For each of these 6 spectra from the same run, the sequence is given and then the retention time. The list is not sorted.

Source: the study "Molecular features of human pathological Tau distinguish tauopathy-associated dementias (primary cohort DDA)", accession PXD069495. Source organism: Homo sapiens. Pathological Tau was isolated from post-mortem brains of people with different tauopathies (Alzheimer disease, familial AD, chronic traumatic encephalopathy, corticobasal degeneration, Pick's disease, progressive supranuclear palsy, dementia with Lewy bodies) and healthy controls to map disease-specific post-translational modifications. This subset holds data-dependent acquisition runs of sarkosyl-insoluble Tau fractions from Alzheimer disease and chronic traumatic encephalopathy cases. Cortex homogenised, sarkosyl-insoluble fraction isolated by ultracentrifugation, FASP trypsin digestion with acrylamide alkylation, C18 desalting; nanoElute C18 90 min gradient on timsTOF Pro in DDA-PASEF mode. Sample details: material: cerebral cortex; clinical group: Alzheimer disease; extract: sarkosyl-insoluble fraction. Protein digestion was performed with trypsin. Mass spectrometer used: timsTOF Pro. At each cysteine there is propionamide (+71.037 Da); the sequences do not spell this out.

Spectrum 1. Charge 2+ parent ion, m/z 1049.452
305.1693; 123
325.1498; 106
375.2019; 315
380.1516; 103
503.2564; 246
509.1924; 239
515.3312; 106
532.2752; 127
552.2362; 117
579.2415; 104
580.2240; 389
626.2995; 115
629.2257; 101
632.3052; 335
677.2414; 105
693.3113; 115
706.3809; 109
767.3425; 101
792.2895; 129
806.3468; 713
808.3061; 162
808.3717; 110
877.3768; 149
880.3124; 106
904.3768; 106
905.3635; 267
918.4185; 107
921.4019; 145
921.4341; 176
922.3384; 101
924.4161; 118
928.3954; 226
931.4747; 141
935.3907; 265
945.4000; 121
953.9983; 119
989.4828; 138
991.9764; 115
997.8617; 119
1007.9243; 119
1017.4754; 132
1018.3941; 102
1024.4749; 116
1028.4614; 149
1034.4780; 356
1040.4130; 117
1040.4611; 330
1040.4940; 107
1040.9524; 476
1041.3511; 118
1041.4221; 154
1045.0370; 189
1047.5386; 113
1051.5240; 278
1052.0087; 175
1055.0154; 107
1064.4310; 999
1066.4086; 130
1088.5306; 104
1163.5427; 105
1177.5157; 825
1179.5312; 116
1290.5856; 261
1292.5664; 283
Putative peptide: YSEEANNLIEECEQAER
Probability correct: 99%
Annotation:
305.1693; 123 ?
325.1498; 106 ?
375.2019; 315 y3
380.1516; 103 b3
503.2564; 246 y4
509.1924; 239 b4
515.3312; 106 ?
532.2752; 127 ?
552.2362; 117 ?
579.2415; 104 ?
580.2240; 389 b5
626.2995; 115 ?
629.2257; 101 ?
632.3052; 335 y5
677.2414; 105 b6-17
693.3113; 115 ?
706.3809; 109 ?
767.3425; 101 ?
792.2895; 129 ?
806.3468; 713 y6
808.3061; 162 b7
808.3717; 110 ?
877.3768; 149 ?
880.3124; 106 ?
904.3768; 106 b8-17
905.3635; 267 ?
918.4185; 107 ?
921.4019; 145 b8
921.4341; 176 ?
922.3384; 101 ?
924.4161; 118 y15^2
928.3954; 226 ?
931.4747; 141 ?
935.3907; 265 y7
945.4000; 121 ?
953.9983; 119 ?
989.4828; 138 ?
991.9764; 115 ?
997.8617; 119 ?
1007.9243; 119 ?
1017.4754; 132 ?
1018.3941; 102 ?
1024.4749; 116 ?
1028.4614; 149 ?
1034.4780; 356 b9
1040.4130; 117 ?
1040.4611; 330 prec-18^2
1040.4940; 107 ?
1040.9524; 476 prec-17^2
1041.3511; 118 ?
1041.4221; 154 ?
1045.0370; 189 ?
1047.5386; 113 ?
1051.5240; 278 ?
1052.0087; 175 ?
1055.0154; 107 ?
1064.4310; 999 y8
1066.4086; 130 ?
1088.5306; 104 ?
1163.5427; 105 b10
1177.5157; 825 y9
1179.5312; 116 ?
1290.5856; 261 y10
1292.5664; 283 b11
Eluted at 50.8 min

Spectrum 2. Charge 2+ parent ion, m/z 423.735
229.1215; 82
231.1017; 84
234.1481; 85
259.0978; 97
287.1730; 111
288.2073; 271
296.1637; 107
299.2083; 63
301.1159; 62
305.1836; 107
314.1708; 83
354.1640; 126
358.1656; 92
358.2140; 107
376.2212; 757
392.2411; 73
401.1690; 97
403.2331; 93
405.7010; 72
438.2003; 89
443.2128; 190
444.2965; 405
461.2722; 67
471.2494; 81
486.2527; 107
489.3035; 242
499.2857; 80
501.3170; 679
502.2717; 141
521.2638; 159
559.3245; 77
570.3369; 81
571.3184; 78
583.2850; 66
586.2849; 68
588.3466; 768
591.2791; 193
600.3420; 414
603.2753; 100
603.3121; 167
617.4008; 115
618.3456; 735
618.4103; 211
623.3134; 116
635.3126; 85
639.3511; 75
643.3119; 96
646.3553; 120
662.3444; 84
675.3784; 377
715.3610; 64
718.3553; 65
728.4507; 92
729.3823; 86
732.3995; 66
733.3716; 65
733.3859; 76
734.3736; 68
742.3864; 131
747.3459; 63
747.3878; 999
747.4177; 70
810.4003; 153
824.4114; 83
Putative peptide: VEEIAASK
Probability correct: 99%
Annotation:
229.1215; 82 b2
231.1017; 84 ?
234.1481; 85 y2
259.0978; 97 ?
287.1730; 111 y3-18
288.2073; 271 ?
296.1637; 107 int. EIA-18
299.2083; 63 ?
301.1159; 62 ?
305.1836; 107 y3
314.1708; 83 int. EIA
354.1640; 126 ?
358.1656; 92 b3
358.2140; 107 y4-18
376.2212; 757 y4
392.2411; 73 ?
401.1690; 97 ?
403.2331; 93 ?
405.7010; 72 ?
438.2003; 89 ?
443.2128; 190 int. EEIA
444.2965; 405 ?
461.2722; 67 ?
471.2494; 81 b4
486.2527; 107 ?
489.3035; 242 y5
499.2857; 80 ?
501.3170; 679 ?
502.2717; 141 ?
521.2638; 159 ?
559.3245; 77 ?
570.3369; 81 ?
571.3184; 78 ?
583.2850; 66 ?
586.2849; 68 ?
588.3466; 768 ?
591.2791; 193 ?
600.3420; 414 y6-18
603.2753; 100 ?
603.3121; 167 ?
617.4008; 115 ?
618.3456; 735 y6
618.4103; 211 ?
623.3134; 116 ?
635.3126; 85 ?
639.3511; 75 ?
643.3119; 96 ?
646.3553; 120 ?
662.3444; 84 ?
675.3784; 377 ?
715.3610; 64 ?
718.3553; 65 ?
728.4507; 92 ?
729.3823; 86 y7-18
732.3995; 66 ?
733.3716; 65 ?
733.3859; 76 ?
734.3736; 68 ?
742.3864; 131 ?
747.3459; 63 ?
747.3878; 999 y7
747.4177; 70 ?
810.4003; 153 ?
824.4114; 83 ?
Apparently also in the isolation window: DGSSGGVIR (2+), giving 288.2073: y2, 444.2965: y4, 501.3170: y5, 588.3466: y6, 675.3784: y7, 732.3995: y8
Eluted at 3.9 min

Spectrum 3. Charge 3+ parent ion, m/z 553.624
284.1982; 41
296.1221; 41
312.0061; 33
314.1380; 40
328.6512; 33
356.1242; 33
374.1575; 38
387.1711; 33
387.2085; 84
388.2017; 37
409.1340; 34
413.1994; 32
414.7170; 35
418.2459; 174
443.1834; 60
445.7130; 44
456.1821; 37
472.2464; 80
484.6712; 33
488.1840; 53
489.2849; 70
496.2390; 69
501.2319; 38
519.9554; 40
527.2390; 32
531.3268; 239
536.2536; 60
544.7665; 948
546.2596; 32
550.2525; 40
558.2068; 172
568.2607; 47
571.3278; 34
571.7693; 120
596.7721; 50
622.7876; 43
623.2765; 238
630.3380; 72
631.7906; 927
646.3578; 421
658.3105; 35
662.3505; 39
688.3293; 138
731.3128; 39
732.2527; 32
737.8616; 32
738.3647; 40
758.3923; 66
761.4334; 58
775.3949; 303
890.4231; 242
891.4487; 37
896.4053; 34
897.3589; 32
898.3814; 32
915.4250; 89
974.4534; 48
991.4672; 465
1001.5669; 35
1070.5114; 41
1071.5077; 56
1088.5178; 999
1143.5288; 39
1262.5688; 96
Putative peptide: AIVICPTDEDLKDR
Probability correct: 99%
Annotation:
284.1982; 41 b3
296.1221; 41 int. PTD-18
312.0061; 33 ?
314.1380; 40 int. PTD
328.6512; 33 ?
356.1242; 33 ?
374.1575; 38 ?
387.1711; 33 ?
387.2085; 84 int. VIC
388.2017; 37 y6^2
409.1340; 34 ?
413.1994; 32 ?
414.7170; 35 ?
418.2459; 174 y3
443.1834; 60 ?
445.7130; 44 y7^2
456.1821; 37 ?
472.2464; 80 ?
484.6712; 33 ?
488.1840; 53 int. CPTD
489.2849; 70 ?
496.2390; 69 y8^2
501.2319; 38 ?
519.9554; 40 ?
527.2390; 32 ?
531.3268; 239 y4
536.2536; 60 y9-17^2
544.7665; 948 y9^2
546.2596; 32 ?
550.2525; 40 ?
558.2068; 172 int. PTDED
568.2607; 47 ?
571.3278; 34 b5
571.7693; 120 ?
596.7721; 50 ?
622.7876; 43 y10-18^2
623.2765; 238 y10-17^2
630.3380; 72 ?
631.7906; 927 y10^2
646.3578; 421 y5
658.3105; 35 ?
662.3505; 39 ?
688.3293; 138 y11^2
731.3128; 39 ?
732.2527; 32 ?
737.8616; 32 y12^2
738.3647; 40 y12^2 isotope
758.3923; 66 ?
761.4334; 58 ?
775.3949; 303 y6
890.4231; 242 y7
891.4487; 37 ?
896.4053; 34 ?
897.3589; 32 ?
898.3814; 32 ?
915.4250; 89 ?
974.4534; 48 y8-17
991.4672; 465 y8
1001.5669; 35 ?
1070.5114; 41 y9-18
1071.5077; 56 y9-17
1088.5178; 999 y9
1143.5288; 39 ?
1262.5688; 96 y10
Eluted at 45.0 min

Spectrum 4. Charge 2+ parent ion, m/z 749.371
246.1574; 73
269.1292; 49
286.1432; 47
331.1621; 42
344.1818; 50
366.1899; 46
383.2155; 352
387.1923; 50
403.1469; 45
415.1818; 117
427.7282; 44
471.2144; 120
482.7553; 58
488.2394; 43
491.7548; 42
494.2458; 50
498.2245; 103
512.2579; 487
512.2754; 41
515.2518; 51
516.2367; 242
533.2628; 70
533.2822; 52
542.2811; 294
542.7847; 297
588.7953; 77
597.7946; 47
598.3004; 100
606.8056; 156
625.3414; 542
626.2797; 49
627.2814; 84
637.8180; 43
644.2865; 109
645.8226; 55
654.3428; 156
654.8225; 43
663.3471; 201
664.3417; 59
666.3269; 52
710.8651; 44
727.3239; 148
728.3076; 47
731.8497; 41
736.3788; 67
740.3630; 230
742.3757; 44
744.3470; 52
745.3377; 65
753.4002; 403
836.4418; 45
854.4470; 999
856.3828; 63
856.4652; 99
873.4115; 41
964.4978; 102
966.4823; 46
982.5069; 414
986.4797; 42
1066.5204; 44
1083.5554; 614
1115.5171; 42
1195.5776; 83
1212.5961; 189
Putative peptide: GDLETQTQLEHAR
Probability correct: 99%
Annotation:
246.1574; 73 y2
269.1292; 49 ?
286.1432; 47 b3
331.1621; 42 int. TQT
344.1818; 50 int. LET
366.1899; 46 y3-17
383.2155; 352 y3
387.1923; 50 ?
403.1469; 45 ?
415.1818; 117 b4
427.7282; 44 y7^2
471.2144; 120 ?
482.7553; 58 y8-18^2
488.2394; 43 a5
491.7548; 42 y8^2
494.2458; 50 y4-18
498.2245; 103 b5-18
512.2579; 487 y4
512.2754; 41 ?
515.2518; 51 ?
516.2367; 242 b5
533.2628; 70 ?
533.2822; 52 y9-18^2
542.2811; 294 y9^2
542.7847; 297 y9^2 isotope
588.7953; 77 ?
597.7946; 47 y10-18^2
598.3004; 100 ?
606.8056; 156 y10^2
625.3414; 542 y5
626.2797; 49 b6-18
627.2814; 84 ?
637.8180; 43 ?
644.2865; 109 b6
645.8226; 55 ?
654.3428; 156 y11-18^2
654.8225; 43 ?
663.3471; 201 y11^2
664.3417; 59 ?
666.3269; 52 ?
710.8651; 44 ?
727.3239; 148 b7-18
728.3076; 47 b7-17
731.8497; 41 ?
736.3788; 67 y6-17
740.3630; 230 prec-18^2
742.3757; 44 ?
744.3470; 52 ?
745.3377; 65 b7
753.4002; 403 y6
836.4418; 45 y7-18
854.4470; 999 y7
856.3828; 63 ?
856.4652; 99 ?
873.4115; 41 ?
964.4978; 102 y8-18
966.4823; 46 ?
982.5069; 414 y8
986.4797; 42 b9
1066.5204; 44 y9-17
1083.5554; 614 y9
1115.5171; 42 b10
1195.5776; 83 y10-17
1212.5961; 189 y10
Eluted at 24.2 min

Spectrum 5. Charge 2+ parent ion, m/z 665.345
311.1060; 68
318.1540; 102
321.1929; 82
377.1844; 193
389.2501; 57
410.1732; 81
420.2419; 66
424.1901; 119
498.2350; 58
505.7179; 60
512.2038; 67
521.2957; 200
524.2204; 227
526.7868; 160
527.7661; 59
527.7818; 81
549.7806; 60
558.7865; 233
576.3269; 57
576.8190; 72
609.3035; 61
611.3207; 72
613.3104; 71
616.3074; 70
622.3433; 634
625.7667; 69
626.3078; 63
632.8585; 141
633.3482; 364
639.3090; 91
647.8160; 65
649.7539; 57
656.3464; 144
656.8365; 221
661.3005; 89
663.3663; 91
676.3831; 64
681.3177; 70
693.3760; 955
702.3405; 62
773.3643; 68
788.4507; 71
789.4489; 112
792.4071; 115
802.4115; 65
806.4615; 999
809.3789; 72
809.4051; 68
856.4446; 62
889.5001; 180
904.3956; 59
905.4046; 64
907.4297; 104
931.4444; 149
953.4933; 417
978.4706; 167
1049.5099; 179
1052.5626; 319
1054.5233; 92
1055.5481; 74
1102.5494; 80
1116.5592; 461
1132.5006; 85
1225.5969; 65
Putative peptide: NVYM(ox)LATTVSSK
Probability correct: 99%
Annotation:
311.1060; 68 int. YM(ox)
318.1540; 102 ?
321.1929; 82 ?
377.1844; 193 b3
389.2501; 57 ?
410.1732; 81 int. VYM(ox)
420.2419; 66 y4
424.1901; 119 int. YM(ox)L
498.2350; 58 ?
505.7179; 60 ?
512.2038; 67 ?
521.2957; 200 y5
524.2204; 227 b4
526.7868; 160 y10-64^2
527.7661; 59 ?
527.7818; 81 ?
549.7806; 60 y10-18^2
558.7865; 233 y10^2
576.3269; 57 ?
576.8190; 72 ?
609.3035; 61 ?
611.3207; 72 ?
613.3104; 71 ?
616.3074; 70 ?
622.3433; 634 y6
625.7667; 69 ?
626.3078; 63 ?
632.8585; 141 ?
633.3482; 364 ?
639.3090; 91 ?
647.8160; 65 ?
649.7539; 57 ?
656.3464; 144 prec-18^2
656.8365; 221 prec-17^2
661.3005; 89 ?
663.3663; 91 ?
676.3831; 64 ?
681.3177; 70 ?
693.3760; 955 y7
702.3405; 62 ?
773.3643; 68 ?
788.4507; 71 y8-18
789.4489; 112 y8-17
792.4071; 115 ?
802.4115; 65 ?
806.4615; 999 y8
809.3789; 72 b7
809.4051; 68 ?
856.4446; 62 ?
889.5001; 180 y9-64
904.3956; 59 ?
905.4046; 64 ?
907.4297; 104 ?
931.4444; 149 ?
953.4933; 417 y9
978.4706; 167 ?
1049.5099; 179 ?
1052.5626; 319 y10-64
1054.5233; 92 ?
1055.5481; 74 ?
1102.5494; 80 ?
1116.5592; 461 y10
1132.5006; 85 ?
1225.5969; 65 ?
Eluted at 42.9 min

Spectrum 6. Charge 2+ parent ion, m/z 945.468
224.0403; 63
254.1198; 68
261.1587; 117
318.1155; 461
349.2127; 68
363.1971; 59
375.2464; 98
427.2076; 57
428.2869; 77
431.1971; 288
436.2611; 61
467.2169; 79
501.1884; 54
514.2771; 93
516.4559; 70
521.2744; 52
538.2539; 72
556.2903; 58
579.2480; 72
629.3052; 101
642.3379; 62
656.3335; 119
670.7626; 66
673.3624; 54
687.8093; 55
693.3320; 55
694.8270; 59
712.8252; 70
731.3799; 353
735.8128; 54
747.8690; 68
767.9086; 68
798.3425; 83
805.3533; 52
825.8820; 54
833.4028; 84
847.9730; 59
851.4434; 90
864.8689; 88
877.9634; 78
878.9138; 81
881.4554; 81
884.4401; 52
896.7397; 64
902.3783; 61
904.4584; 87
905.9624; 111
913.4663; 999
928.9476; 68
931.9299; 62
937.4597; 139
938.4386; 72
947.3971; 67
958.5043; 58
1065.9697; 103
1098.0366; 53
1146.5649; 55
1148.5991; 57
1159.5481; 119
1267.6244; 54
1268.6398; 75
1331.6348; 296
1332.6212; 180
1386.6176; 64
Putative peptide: (ac)-M(ox)QLKPM(ox)EINPEMLNK
Probability correct: 99%
Annotation:
224.0403; 63 ?
254.1198; 68 ?
261.1587; 117 y2
318.1155; 461 b2
349.2127; 68 ?
363.1971; 59 ?
375.2464; 98 ?
427.2076; 57 ?
428.2869; 77 ?
431.1971; 288 b3
436.2611; 61 ?
467.2169; 79 ?
501.1884; 54 ?
514.2771; 93 ?
516.4559; 70 ?
521.2744; 52 ?
538.2539; 72 ?
556.2903; 58 ?
579.2480; 72 ?
629.3052; 101 ?
642.3379; 62 ?
656.3335; 119 b5
670.7626; 66 ?
673.3624; 54 ?
687.8093; 55 ?
693.3320; 55 b11^2
694.8270; 59 ?
712.8252; 70 ?
731.3799; 353 y6
735.8128; 54 ?
747.8690; 68 ?
767.9086; 68 ?
798.3425; 83 ?
805.3533; 52 ?
825.8820; 54 ?
833.4028; 84 ?
847.9730; 59 ?
851.4434; 90 ?
864.8689; 88 ?
877.9634; 78 ?
878.9138; 81 ?
881.4554; 81 ?
884.4401; 52 ?
896.7397; 64 ?
902.3783; 61 ?
904.4584; 87 ?
905.9624; 111 ?
913.4663; 999 prec-64^2
928.9476; 68 ?
931.9299; 62 ?
937.4597; 139 ?
938.4386; 72 ?
947.3971; 67 ?
958.5043; 58 y8
1065.9697; 103 ?
1098.0366; 53 ?
1146.5649; 55 ?
1148.5991; 57 ?
1159.5481; 119 b9
1267.6244; 54 ?
1268.6398; 75 ?
1331.6348; 296 y11
1332.6212; 180 ?
1386.6176; 64 ?
Eluted at 59.3 min